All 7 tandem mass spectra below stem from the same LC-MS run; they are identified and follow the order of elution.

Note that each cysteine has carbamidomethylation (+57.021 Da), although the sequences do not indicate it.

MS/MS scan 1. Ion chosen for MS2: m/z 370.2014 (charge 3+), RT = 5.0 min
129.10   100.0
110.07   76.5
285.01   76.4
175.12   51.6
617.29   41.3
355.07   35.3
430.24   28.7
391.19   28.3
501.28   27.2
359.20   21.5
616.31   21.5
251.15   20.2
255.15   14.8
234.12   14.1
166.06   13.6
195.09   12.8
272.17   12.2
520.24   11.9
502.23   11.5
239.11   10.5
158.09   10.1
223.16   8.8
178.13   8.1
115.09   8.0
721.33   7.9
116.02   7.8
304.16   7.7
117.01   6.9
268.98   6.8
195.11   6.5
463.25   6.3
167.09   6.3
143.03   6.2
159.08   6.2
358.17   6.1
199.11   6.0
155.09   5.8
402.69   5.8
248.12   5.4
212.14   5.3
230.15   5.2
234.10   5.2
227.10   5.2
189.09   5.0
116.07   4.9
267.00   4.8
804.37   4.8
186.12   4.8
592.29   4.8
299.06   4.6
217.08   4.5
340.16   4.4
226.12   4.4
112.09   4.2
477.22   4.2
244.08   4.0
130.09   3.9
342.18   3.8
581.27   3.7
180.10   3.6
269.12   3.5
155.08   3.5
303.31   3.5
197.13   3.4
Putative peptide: LHGGKDAASPR
Probability correct: 0.99
Molecular formula: C46H77N17O15
Precursor error: +3.5 ppm
Intensity explained: 35%
Fragment matches:
* 110.07 = imm(H)
* 175.12 = y1
* 430.24 = y4
* 501.28 = y5
* 359.20 = y3
* 616.31 = y6
* 251.15 = b2
* 255.15 = y2-NH3
* 272.17 = y2
* 158.09 = y1-NH3
* 223.16 = a2
* 358.17 = internal-GGKD
* 112.09 = imm(R-NH3)
* 342.18 = y3-NH3

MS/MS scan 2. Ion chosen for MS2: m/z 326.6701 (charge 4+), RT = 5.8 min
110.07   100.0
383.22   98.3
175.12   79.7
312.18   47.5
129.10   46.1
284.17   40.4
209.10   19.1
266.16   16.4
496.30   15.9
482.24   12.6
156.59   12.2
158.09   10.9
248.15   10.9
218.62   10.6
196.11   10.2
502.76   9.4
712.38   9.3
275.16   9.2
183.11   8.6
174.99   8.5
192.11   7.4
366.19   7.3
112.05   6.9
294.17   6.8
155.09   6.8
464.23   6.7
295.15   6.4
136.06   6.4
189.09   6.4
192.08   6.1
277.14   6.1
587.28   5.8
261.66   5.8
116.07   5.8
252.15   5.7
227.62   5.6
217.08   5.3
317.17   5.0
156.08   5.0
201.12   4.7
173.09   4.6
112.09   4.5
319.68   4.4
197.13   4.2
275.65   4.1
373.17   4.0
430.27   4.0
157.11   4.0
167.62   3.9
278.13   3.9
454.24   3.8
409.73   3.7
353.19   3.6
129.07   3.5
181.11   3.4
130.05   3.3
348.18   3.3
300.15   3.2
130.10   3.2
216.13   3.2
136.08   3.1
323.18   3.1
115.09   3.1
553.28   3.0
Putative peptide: AEVGEKTEERR
Probability correct: 0.90
Molecular formula: C52H90N18O21
Precursor error: -1.1 ppm
Intensity explained: 16%
Fragment matches:
* 175.12 = y1
* 158.09 = y1-NH3
* 502.76 = y8²⁺
* 295.15 = y4²⁺
* 173.09 = a2
* 112.09 = imm(R-NH3)
* 157.11 = y1-H2O
* 409.73 = y6²⁺

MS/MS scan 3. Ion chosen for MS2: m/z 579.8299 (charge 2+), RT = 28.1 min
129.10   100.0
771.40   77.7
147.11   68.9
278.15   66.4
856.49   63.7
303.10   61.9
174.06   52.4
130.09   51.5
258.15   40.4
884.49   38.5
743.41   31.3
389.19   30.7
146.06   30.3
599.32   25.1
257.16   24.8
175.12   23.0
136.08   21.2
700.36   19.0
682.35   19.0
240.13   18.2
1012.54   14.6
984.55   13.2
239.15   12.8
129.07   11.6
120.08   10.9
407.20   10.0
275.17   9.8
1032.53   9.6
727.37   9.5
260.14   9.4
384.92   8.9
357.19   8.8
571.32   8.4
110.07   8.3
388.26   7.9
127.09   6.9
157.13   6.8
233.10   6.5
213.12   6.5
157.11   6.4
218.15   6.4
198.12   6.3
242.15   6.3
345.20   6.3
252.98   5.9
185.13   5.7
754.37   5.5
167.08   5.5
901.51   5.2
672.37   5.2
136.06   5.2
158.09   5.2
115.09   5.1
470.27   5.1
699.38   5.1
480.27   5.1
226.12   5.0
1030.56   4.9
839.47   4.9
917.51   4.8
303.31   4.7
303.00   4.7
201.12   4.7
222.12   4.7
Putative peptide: RAELETALQK
Probability correct: 0.99
Molecular formula: C49H87N15O17
Precursor error: +4.1 ppm
Intensity explained: 54%
Fragment matches:
* 129.10 = y1-H2O
* 771.40 = b7
* 147.11 = y1
* 856.49 = a8
* 130.09 = y1-NH3
* 258.15 = y2-NH3
* 884.49 = b8
* 743.41 = a7
* 599.32 = b5
* 257.16 = y2-H2O
* 700.36 = b6
* 682.35 = b6-H2O
* 1012.54 = b9
* 984.55 = a9
* 275.17 = y2
* 357.19 = b3
* 571.32 = p-NH3²⁺
* 388.26 = y3
* 754.37 = b7-NH3
* 672.37 = a6
* 470.27 = b4

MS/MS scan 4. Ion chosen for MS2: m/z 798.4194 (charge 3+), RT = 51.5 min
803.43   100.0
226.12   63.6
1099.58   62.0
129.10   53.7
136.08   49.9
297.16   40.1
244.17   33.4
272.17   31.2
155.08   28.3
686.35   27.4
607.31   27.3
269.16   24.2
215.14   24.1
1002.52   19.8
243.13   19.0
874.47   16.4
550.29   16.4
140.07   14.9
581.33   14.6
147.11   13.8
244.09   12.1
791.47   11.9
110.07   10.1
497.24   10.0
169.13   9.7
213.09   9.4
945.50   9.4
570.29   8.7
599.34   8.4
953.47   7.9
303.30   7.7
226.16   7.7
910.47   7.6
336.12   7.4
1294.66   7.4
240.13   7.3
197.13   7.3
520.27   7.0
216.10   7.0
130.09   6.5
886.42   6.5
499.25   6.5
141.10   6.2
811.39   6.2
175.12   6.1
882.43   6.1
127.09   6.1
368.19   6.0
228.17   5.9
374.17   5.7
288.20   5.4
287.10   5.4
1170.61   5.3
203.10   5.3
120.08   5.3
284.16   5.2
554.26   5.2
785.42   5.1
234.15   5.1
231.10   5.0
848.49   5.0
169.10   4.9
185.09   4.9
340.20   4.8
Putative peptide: ELVKEPLGNDGAAPGAAPVSGSAASK
Probability correct: 0.90
Molecular formula: C102H169N29O37
Precursor error: +5.4 ppm
Intensity explained: 62%
Fragment matches:
* 803.43 = y9
* 226.12 = internal-APG
* 1099.58 = y13
* 129.10 = y1-H2O
* 297.16 = internal-GAAP
* 607.31 = y7
* 215.14 = a2
* 1002.52 = y12
* 243.13 = b2
* 874.47 = y10
* 550.29 = y13²⁺
* 581.33 = b5-H2O
* 147.11 = y1
* 244.09 = internal-DGA
* 791.47 = b7-H2O
* 497.24 = internal-PLGND
* 945.50 = y11
* 599.34 = b5
* 953.47 = y22-H2O²⁺
* 1294.66 = b13
* 240.13 = internal-AAP
* 520.27 = y6
* 216.10 = internal-GSA
* 130.09 = y1-NH3
* 499.25 = internal-PVSGSA
* 287.10 = internal-GND
* 1170.61 = y14
* 284.16 = internal-PVS
* 554.26 = internal-PLGNDG
* 785.42 = y9-H2O
* 234.15 = y2
* 848.49 = b8-H2O

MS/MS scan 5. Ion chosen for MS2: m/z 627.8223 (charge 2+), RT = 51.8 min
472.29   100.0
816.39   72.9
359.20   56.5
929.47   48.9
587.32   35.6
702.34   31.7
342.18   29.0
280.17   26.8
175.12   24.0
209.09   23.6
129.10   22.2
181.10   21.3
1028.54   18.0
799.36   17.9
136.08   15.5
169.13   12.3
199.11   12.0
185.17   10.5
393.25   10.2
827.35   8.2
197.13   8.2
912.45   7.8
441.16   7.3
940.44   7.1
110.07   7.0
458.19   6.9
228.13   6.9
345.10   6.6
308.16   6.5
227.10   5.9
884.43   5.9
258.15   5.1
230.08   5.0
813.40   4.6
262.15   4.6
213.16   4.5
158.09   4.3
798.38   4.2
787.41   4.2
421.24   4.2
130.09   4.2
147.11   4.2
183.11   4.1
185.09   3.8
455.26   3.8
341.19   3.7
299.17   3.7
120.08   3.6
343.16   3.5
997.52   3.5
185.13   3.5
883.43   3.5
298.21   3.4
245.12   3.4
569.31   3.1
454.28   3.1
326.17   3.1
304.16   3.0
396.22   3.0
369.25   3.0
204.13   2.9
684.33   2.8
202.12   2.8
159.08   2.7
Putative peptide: EPVLNDDLPSR
Probability correct: 0.99
Molecular formula: C53H87N15O20
Precursor error: +3.9 ppm
Intensity explained: 75%
Fragment matches:
* 472.29 = y4
* 816.39 = y7
* 359.20 = y3
* 929.47 = y8
* 587.32 = y5
* 702.34 = y6
* 342.18 = y3-NH3
* 175.12 = y1
* 209.09 = b2-H2O
* 1028.54 = y9
* 799.36 = y7-NH3
* 169.13 = internal-PV-CO
* 199.11 = a2
* 185.17 = internal-VL-CO
* 197.13 = internal-PV
* 912.45 = y8-NH3
* 458.19 = internal-LNDD
* 228.13 = internal-LN
* 345.10 = internal-NDD
* 308.16 = b3-H2O
* 227.10 = b2
* 230.08 = internal-ND
* 262.15 = y2
* 213.16 = internal-VL
* 158.09 = y1-NH3
* 798.38 = y7-H2O
* 421.24 = b4-H2O
* 185.09 = internal-PS
* 455.26 = y4-NH3
* 341.19 = y3-H2O
* 343.16 = y6-NH3²⁺
* 245.12 = y2-NH3
* 569.31 = y5-H2O
* 454.28 = y4-H2O
* 326.17 = b3
* 684.33 = y6-H2O

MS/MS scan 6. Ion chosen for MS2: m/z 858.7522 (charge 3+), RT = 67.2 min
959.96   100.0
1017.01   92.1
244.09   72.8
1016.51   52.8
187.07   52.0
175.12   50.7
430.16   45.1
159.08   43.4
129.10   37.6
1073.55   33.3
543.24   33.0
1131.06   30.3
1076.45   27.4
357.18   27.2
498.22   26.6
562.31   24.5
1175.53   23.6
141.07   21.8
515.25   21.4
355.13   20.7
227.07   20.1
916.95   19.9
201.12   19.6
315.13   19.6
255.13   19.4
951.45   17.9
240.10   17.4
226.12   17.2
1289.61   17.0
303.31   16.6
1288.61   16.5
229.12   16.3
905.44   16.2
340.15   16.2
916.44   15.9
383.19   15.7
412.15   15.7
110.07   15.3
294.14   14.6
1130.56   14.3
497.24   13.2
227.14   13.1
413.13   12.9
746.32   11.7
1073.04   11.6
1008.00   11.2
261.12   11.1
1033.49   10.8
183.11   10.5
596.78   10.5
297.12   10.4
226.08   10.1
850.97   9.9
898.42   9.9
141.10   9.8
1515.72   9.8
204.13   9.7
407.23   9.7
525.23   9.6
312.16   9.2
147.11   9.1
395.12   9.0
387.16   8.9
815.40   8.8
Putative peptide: GEQDLISNGQQVLVCNQEGSSRR
Probability correct: 0.90
Molecular formula: C102H172N36O40S
Precursor error: +3.7 ppm
Intensity explained: 65%
Fragment matches:
* 959.96 = y17²⁺
* 1017.01 = y18²⁺ M+1
* 244.09 = internal-QD
* 1016.51 = y18²⁺
* 187.07 = b2
* 175.12 = y1
* 430.16 = b4
* 159.08 = a2
* 543.24 = b5
* 1131.06 = y20²⁺ M+1
* 1076.45 = y9-NH3
* 357.18 = internal-QDL
* 562.31 = y5
* 1175.53 = y10-NH3
* 515.25 = a5
* 201.12 = internal-IS
* 315.13 = b3
* 951.45 = y17-NH3²⁺
* 1289.61 = y11-NH3 M+1
* 1288.61 = y11-NH3
* 229.12 = internal-DL
* 412.15 = b4-H2O
* 1130.56 = y20²⁺
* 413.13 = b4-NH3
* 1073.04 = y19²⁺
* 1008.00 = y18-NH3²⁺
* 183.11 = internal-IS-H2O
* 596.78 = y10²⁺
* 297.12 = b3-H2O
* 1515.72 = y13-NH3
* 525.23 = b5-H2O
* 387.16 = internal-SNGQ

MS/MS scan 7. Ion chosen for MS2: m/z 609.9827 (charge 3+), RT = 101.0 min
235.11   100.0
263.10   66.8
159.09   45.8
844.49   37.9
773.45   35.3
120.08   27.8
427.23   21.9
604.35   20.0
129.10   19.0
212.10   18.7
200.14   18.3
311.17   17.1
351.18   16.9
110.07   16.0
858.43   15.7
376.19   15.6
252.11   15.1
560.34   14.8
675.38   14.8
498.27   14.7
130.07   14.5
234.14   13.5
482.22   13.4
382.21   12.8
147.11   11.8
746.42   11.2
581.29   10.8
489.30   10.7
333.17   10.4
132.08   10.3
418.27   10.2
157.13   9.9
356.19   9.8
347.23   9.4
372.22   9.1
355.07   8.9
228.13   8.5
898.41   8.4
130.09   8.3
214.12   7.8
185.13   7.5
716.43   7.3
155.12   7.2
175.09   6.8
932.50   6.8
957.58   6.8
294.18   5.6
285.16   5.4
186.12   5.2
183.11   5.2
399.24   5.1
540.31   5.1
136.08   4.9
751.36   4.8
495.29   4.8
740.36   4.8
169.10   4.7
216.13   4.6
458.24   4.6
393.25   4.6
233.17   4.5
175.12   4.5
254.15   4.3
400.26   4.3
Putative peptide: NIMALENAITQQEGPAK
Probability correct: 0.90
Molecular formula: C77H130N22O27S
Precursor error: +3.6 ppm
Intensity explained: 11%
Fragment matches:
* 129.10 = y1-H2O
* 200.14 = a2
* 858.43 = y8
* 147.11 = y1
* 372.22 = y4
* 228.13 = b2
* 130.09 = y1-NH3
* 740.36 = y7-NH3
Likely co-fragmented peptide: DFLAGGVAAAISK, 2+, precursor 610.34. Ions: y2 234.14, b2 263.10, y3 347.23, b3 376.19, y4 418.27, y5 489.30, y6 560.34, y8 716.43, y9 773.45, y10 844.49, y11 957.58

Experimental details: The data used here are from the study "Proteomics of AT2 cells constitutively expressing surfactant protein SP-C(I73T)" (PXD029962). The biological material was derived from Mus musculus. Enzyme: trypsin. The instrument was Q Exactive HF, and the fragmentation method was HCD.